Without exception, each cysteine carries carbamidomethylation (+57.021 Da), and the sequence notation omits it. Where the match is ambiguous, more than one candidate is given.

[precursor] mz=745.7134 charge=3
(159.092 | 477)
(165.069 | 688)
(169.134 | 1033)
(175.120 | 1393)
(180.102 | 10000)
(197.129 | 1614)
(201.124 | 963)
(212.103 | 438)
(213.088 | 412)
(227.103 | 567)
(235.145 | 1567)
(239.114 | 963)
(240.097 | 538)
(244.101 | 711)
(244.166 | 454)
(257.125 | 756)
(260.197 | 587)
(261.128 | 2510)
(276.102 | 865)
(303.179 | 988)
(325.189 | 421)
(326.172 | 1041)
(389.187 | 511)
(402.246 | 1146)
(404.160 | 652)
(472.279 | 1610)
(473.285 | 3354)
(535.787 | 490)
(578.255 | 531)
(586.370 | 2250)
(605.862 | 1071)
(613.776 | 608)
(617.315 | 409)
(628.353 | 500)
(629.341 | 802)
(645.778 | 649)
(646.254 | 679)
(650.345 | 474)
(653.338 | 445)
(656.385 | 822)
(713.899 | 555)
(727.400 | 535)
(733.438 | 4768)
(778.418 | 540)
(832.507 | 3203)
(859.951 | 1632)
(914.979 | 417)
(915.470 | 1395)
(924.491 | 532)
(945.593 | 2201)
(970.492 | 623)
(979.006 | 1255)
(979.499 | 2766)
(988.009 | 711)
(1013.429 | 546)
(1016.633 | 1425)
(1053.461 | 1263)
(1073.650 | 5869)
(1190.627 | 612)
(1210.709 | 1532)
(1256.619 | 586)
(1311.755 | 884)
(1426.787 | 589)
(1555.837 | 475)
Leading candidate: IM[+15.9949]QQYEDTHGALVFIAVAGR
Conf.: confident, 99%
Lower-ranked matches: none in contention
Modifications: oxidation on M2; Error: +1.3 ppm; Intensity explained: 62%; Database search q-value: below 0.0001; Neutral mass: 2234.118 Da
Assignments: y1 at 175.120, y3 at 303.179, y4 at 402.246, y5 at 473.285, y6 at 586.370, y7 at 733.438, y8 at 832.507, y9 at 945.593, y10 at 1016.633, y11 at 1073.650, y12 at 1210.709, y12++ at 605.862, y13 at 1311.755, y13++ at 656.385, y14 at 1426.787, y14++ at 713.899, y15 at 1555.837, y15++ at 778.418, y16++ at 859.951, y18++ at 988.009, b2 at 261.128, b3 at 389.187, b11++ at 645.778, y17-H2O++ at 914.979, y17-NH3++ at 915.470, y18-H2O++ at 979.006, y18-NH3++ at 979.499, b2-CH4SO at 197.129, b3-CH4SO at 325.189, int TH at 239.114, int QQ at 257.125, int M[+15.9949]Q at 276.102, int M[+15.9949]QQ at 404.160

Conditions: Sample: Bombyx mori. Protease used: trypsin. MS/MS on Orbitrap Exploris 480, fragmentation by HCD.